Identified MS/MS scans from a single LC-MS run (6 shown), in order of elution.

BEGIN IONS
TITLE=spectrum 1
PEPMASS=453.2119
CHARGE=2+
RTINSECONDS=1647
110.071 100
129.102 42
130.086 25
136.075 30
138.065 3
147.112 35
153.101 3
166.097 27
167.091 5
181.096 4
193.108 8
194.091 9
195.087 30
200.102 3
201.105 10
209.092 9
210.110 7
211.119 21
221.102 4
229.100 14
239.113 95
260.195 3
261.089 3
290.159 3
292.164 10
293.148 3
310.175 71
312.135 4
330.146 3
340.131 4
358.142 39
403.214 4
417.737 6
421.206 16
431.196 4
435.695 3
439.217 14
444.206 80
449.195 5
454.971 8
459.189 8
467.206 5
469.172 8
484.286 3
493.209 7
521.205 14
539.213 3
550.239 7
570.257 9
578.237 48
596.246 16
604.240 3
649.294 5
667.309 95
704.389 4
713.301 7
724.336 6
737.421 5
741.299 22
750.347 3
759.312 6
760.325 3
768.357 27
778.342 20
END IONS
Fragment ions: [(147.112, "y1"), (310.175, "y2"), (439.217, "y3"), (570.257, "y4"), (667.309, "y5"), (768.357, "y6"), (239.113, "b2"), (467.206, "b4"), (596.246, "b5"), (759.312, "b6"), (129.102, "y1-H2O"), (130.086, "y1-NH3"), (292.164, "y2-H2O"), (293.148, "y2-NH3"), (421.206, "y3-H2O"), (649.294, "y5-H2O"), (750.347, "y6-H2O"), (221.102, "b2-H2O"), (449.195, "b4-H2O"), (578.237, "b5-H2O"), (741.299, "b6-H2O"), (211.119, "a2"), (444.206, "precursor-H2O++"), (201.105, "internal PM-CO"), (229.100, "internal PM"), (261.089, "internal ME"), (312.135, "internal TPM-H2O"), (330.146, "internal TPM"), (340.131, "internal PME-H2O"), (358.142, "internal PME"), (459.189, "internal TPME"), (521.205, "internal PMEY"), (110.071, "immonium H"), (136.075, "immonium Y")]
Putative peptide: HTPMEYK, high, 99%

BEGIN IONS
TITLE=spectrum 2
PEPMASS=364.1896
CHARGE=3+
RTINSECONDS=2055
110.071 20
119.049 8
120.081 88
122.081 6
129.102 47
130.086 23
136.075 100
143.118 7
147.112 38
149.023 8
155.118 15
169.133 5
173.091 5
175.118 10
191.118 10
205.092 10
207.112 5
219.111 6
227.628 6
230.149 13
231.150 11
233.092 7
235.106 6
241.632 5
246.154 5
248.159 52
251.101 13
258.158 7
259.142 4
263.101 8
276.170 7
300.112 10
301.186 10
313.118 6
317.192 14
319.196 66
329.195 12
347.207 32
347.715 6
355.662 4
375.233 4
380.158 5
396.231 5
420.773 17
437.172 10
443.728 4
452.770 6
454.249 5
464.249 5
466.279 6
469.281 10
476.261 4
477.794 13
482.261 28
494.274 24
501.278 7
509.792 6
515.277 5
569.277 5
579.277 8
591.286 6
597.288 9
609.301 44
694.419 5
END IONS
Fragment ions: [(147.112, "y1"), (248.159, "y2"), (319.196, "y3"), (482.261, "y4"), (241.632, "y4++"), (597.288, "y5"), (276.170, "b2"), (347.207, "b3"), (494.274, "b4"), (609.301, "b5"), (129.102, "y1-H2O"), (130.086, "y1-NH3"), (230.149, "y2-H2O"), (301.186, "y3-H2O"), (464.249, "y4-H2O"), (579.277, "y5-H2O"), (258.158, "b2-H2O"), (259.142, "b2-NH3"), (329.195, "b3-H2O"), (476.261, "b4-H2O"), (591.286, "b5-H2O"), (466.279, "a4"), (173.091, "internal AT"), (191.118, "internal FA-CO"), (207.112, "internal YA-CO"), (219.111, "internal FA"), (235.106, "internal YA"), (263.101, "internal FD"), (120.081, "immonium F"), (136.075, "immonium Y")]
Putative peptide: KFAFDYATK, high, 99%

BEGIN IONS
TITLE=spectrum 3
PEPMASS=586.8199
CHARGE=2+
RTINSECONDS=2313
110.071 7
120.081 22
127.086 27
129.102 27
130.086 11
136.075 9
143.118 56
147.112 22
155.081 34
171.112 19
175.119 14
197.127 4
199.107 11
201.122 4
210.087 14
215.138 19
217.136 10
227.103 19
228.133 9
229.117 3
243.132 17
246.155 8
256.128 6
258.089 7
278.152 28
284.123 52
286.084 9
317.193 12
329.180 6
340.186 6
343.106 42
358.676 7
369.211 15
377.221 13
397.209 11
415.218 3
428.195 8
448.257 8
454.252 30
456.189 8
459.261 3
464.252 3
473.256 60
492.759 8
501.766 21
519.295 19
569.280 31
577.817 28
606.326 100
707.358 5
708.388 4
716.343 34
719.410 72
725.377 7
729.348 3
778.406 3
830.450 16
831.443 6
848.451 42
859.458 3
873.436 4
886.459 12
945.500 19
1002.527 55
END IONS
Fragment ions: [(147.112, "y1"), (278.152, "y2"), (377.221, "y3"), (448.257, "y4"), (519.295, "y5"), (606.326, "y6"), (719.410, "y7"), (848.451, "y8"), (945.500, "y9"), (473.256, "y9++"), (1002.527, "y10"), (501.766, "y10++"), (171.112, "b2"), (228.133, "b3"), (725.377, "b8"), (129.102, "y1-H2O"), (130.086, "y1-NH3"), (464.252, "y9-H2O++"), (492.759, "y10-H2O++"), (778.406, "b9-H2O"), (143.118, "a2"), (577.817, "precursor-H2O++"), (127.086, "internal GP-CO"), (155.081, "internal GP"), (199.107, "internal PE-CO"), (201.122, "internal IS"), (215.138, "internal EI-CO"), (227.103, "internal PE"), (243.132, "internal EI"), (284.123, "internal GPE"), (329.180, "internal SAAV"), (340.186, "internal PEI"), (397.209, "internal IGPE")]
Putative peptide: GIGPEISAAVMK, high, 99%

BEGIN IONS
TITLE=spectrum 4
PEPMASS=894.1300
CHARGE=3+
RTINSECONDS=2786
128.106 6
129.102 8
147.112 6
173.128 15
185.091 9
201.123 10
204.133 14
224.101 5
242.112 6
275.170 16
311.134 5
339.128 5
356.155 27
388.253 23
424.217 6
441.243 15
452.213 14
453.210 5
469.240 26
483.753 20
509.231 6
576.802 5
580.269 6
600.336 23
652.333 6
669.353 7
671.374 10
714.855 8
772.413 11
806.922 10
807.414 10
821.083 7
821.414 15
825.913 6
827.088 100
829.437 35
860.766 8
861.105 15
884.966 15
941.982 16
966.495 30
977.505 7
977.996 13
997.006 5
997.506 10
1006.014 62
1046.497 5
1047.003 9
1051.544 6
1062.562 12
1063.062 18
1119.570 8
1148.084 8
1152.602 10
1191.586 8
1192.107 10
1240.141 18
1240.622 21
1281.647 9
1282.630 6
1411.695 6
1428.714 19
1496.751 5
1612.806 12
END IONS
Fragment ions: [(147.112, "y1"), (204.133, "y2"), (275.170, "y3"), (388.253, "y4"), (600.336, "y6"), (671.374, "y7"), (772.413, "y8"), (829.437, "y9"), (966.495, "y10"), (483.753, "y10++"), (1152.602, "y12"), (576.802, "y12++"), (1281.647, "y13"), (1428.714, "y14"), (714.855, "y14++"), (1612.806, "y16"), (806.922, "y16++"), (884.966, "y18++"), (941.982, "y19++"), (977.505, "y20++"), (1006.014, "y21++"), (1062.562, "y22++"), (1119.570, "y23++"), (1148.084, "y24++"), (1191.586, "y25++"), (1240.141, "y26++"), (827.088, "y26+++"), (860.766, "y27+++"), (201.123, "b2"), (669.353, "b7"), (129.102, "y1-H2O"), (1411.695, "y14-NH3"), (997.006, "y21-H2O++"), (997.506, "y21-NH3++"), (424.217, "b5-H2O"), (652.333, "b7-NH3"), (173.128, "a2"), (185.091, "internal PS"), (224.101, "internal PSG-H2O"), (242.112, "internal PSG"), (356.155, "internal PSGN"), (453.210, "internal ESVH"), (469.240, "internal PSGNI"), (861.105, "y27+++ M+1"), (1063.062, "y22++ M+1")]
Putative peptide: VTPSGNIGANGVAIFESVHGTAPDIAGK picked at isotope +1, fairly high, 90%

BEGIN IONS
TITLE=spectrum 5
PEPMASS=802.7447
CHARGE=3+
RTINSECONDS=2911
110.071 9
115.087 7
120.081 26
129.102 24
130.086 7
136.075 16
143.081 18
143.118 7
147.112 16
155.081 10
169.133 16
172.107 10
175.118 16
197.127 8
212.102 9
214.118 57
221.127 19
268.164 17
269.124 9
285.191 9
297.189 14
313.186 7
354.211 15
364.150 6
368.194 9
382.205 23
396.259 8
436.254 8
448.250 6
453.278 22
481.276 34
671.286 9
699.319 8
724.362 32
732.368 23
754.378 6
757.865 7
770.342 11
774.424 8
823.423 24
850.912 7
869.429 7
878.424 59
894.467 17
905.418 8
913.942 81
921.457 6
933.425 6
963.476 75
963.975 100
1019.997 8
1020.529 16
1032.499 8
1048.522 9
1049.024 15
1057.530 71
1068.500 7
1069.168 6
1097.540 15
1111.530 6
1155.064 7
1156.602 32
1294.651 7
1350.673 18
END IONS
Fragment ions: [(175.118, "y1"), (448.250, "y4"), (724.362, "y6"), (823.423, "y7"), (894.467, "y8"), (1057.530, "y9"), (1156.602, "y10"), (1350.673, "y12"), (878.424, "y16++"), (913.942, "y17++"), (963.476, "y18++"), (1048.522, "y20++"), (214.118, "b3"), (368.194, "b5"), (481.276, "b6"), (869.429, "y16-H2O++"), (129.102, "a2"), (453.278, "a6"), (155.081, "internal GP"), (212.102, "internal GGP"), (268.164, "internal PGL"), (269.124, "internal GGPG"), (110.071, "immonium H"), (120.081, "immonium F"), (136.075, "immonium Y"), (963.975, "y18++ M+1"), (1049.024, "y20++ M+1")]
Putative peptide: VGGPGLVAGANYGHVYAVFETATR, high, 99%

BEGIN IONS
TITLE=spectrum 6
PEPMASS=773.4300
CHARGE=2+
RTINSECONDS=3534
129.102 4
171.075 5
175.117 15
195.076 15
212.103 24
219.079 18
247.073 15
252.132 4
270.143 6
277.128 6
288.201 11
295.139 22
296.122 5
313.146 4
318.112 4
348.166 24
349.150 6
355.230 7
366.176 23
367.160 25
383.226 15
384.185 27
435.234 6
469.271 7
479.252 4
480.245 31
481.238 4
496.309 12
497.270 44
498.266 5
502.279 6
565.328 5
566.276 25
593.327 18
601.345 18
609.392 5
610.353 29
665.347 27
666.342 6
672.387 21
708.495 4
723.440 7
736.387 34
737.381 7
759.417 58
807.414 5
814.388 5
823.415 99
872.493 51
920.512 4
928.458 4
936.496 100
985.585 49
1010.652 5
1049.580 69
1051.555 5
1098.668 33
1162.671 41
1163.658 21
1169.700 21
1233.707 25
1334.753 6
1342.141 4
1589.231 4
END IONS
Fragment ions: [(175.117, "y1"), (288.201, "y2"), (435.234, "y3"), (566.276, "y4"), (665.347, "y5"), (736.387, "y6"), (823.415, "y7"), (936.496, "y8"), (1049.580, "y9"), (1162.671, "y10"), (1233.707, "y11"), (1334.753, "y12"), (212.103, "b2"), (313.146, "b3"), (384.185, "b4"), (497.270, "b5"), (610.353, "b6"), (723.440, "b7"), (502.279, "y4-CH4SO"), (601.345, "y5-CH4SO"), (672.387, "y6-CH4SO"), (759.417, "y7-CH4SO"), (872.493, "y8-CH4SO"), (985.585, "y9-CH4SO"), (1098.668, "y10-CH4SO"), (1169.700, "y11-CH4SO"), (195.076, "b2-NH3"), (295.139, "b3-H2O"), (296.122, "b3-NH3"), (366.176, "b4-H2O"), (367.160, "b4-NH3"), (479.252, "b5-H2O"), (480.245, "b5-NH3"), (593.327, "b6-NH3"), (469.271, "a5"), (252.132, "internal PTA-H2O"), (270.143, "internal PTA"), (383.226, "internal PTAL"), (496.309, "internal PTALL"), (609.392, "internal PTALLL")]
Putative peptide: NPTALLLSAVMM(+15.99)LR, fairly high, 90%; NPTALLLSAVM(+15.99)MLR, very low, 5%
The peaks do not settle the modification site.

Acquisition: In terms of species, the sample is from Homo sapiens. Fragmentation used: HCD.